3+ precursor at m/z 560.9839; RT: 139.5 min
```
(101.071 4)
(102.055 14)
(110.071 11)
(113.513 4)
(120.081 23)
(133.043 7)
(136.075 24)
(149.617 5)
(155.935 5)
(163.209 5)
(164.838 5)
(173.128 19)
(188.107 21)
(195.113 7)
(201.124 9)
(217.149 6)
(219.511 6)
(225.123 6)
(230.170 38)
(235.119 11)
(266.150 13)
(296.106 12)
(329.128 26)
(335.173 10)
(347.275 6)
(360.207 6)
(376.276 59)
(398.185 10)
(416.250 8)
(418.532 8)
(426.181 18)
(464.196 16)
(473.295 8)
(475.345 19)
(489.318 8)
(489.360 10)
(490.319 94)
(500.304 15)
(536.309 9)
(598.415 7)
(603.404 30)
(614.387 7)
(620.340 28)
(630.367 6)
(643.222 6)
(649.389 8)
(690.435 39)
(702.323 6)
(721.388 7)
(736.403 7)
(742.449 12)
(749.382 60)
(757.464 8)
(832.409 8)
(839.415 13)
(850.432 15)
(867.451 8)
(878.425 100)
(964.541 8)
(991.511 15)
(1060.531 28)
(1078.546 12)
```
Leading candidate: [TMT6plex]-WGFEELSLNK[TMT6plex] 99%
Chemical formula: C73[13C]8H123N15[15N]2O21
Theoretical neutral mass: 1679.9289 Da
Matched intensity: 59%
Bonds covered: 8 of 9
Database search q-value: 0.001
Protein: Lysophospholipid acyltransferase 5 (LPCAT3, A0ABI7YNI5)
Position in protein: 159-168
Organism: Felis catus
Residues whose order the peaks leave open: G2-F3
Fragment assignments: 878.425 is b(5); 490.319 is y(2); 749.382 is b(4); 376.276 is y(1); 690.435 is y(4); 230.170 is intact tag; 603.404 is y(3); 1060.531 is b(7)-18; 620.340 is b(3); 120.081 is imm F; 173.128 is int LS-28; 850.432 is a(5); 991.511 is b(6); 102.055 is imm E; 1078.546 is b(7); 201.124 is int LS; 473.295 is y(2)-17; 416.250 is b(1); 721.388 is a(4)

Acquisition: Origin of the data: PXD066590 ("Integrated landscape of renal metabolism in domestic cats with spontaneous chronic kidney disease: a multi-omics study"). Organism(s): Felis catus. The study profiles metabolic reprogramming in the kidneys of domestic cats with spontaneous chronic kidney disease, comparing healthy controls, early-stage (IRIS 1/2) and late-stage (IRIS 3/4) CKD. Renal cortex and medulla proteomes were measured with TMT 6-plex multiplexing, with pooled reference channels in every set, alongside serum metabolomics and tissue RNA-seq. Recorded for this sample: material: kidney medulla. The digestion used trypsin. Note that the instrument was Orbitrap Fusion Lumos.